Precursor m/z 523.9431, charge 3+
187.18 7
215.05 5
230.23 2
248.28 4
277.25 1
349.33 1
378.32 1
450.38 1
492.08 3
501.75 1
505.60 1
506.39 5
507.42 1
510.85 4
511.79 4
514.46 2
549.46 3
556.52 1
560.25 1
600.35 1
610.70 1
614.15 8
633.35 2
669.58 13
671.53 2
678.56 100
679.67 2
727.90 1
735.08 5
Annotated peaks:
ion	m/z
y_9++	492.08
y_11++ +DE	614.15
y_12++ +E	678.56
y_13++ +L	735.08
b_2 +TL	215.05
y_12-H2O++	669.58
a_2	187.18
Sequence: TLEDELHVATNSLK (strong, 90%)
PTMs: none
Formula: C67H112N18O25
Theoretical neutral mass: 1568.8046 Da
Mass error: +1.8 ppm
Bond coverage: 4 of 13
Neutral mass: 1568.807 Da

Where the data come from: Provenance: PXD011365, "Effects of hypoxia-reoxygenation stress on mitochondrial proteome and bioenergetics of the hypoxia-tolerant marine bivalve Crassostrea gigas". The sample comes from Magallana gigas. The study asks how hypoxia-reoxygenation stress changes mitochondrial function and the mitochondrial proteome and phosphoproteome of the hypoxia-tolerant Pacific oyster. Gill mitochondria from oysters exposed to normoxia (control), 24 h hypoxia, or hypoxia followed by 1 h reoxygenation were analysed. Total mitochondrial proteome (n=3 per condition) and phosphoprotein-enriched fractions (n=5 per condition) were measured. Recorded for this sample: material: gill mitochondria. The proteins underwent trypsin digestion. Peptides were fragmented with CID. The fragment scans are low resolution (about ±0.5 m/z).